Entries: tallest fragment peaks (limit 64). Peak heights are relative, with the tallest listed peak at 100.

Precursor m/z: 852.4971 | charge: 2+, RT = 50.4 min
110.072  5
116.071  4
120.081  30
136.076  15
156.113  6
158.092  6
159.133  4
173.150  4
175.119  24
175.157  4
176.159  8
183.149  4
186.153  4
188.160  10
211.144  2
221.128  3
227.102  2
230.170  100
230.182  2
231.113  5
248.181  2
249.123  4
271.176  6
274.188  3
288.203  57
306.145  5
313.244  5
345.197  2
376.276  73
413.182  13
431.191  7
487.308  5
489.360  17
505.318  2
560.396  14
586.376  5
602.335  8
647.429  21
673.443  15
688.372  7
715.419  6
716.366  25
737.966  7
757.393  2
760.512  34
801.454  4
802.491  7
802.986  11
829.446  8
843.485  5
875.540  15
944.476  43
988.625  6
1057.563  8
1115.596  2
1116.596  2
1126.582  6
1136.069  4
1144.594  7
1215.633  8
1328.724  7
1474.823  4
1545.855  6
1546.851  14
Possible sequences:
1. (+229.16)-EEK(+100.02)IDLSAIK(+229.16) (confidence 90%)
Formula: C70[13C]8H132N14[15N]2O25 | Theoretical neutral mass: 1702.9759 Da | Precursor error: +2.2 ppm | Matched intensity: 54% | Bond coverage: 7 of 9 | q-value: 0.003 | Residues the ladder does not order: E1-K3
Annotation:
- tag ion, 230.170
- y1, 376.276
- y2, 489.360
- y3, 560.396
- y4, 647.429
- a3, 688.372
- b3, 716.366
- y5, 760.512
- a4, 801.454
- b4, 829.446
- precursor-H2O++, 843.485
- y6, 875.540
- b5, 944.476
- y7, 988.625
- b6, 1057.563
- a7, 1116.596
- b7-H2O, 1126.582
- b7, 1144.594
- b8, 1215.633
- b9, 1328.724

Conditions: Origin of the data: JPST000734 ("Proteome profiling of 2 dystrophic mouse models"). Biological source: Mus musculus. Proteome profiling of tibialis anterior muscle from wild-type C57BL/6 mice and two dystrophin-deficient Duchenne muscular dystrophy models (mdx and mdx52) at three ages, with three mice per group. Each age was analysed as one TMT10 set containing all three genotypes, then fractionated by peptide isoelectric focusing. Recorded for this sample: strain: C57BL/6 background; material: tibialis anterior muscle; health: mixed: healthy and Duchenne muscular dystrophy models; time: 80 weeks of age; multiplexed genotypes: wild type, mdx, mdx52 (3 mice each); fraction: IEF fraction 15. Digestion protease: trypsin. Measured on Q Exactive (HCD).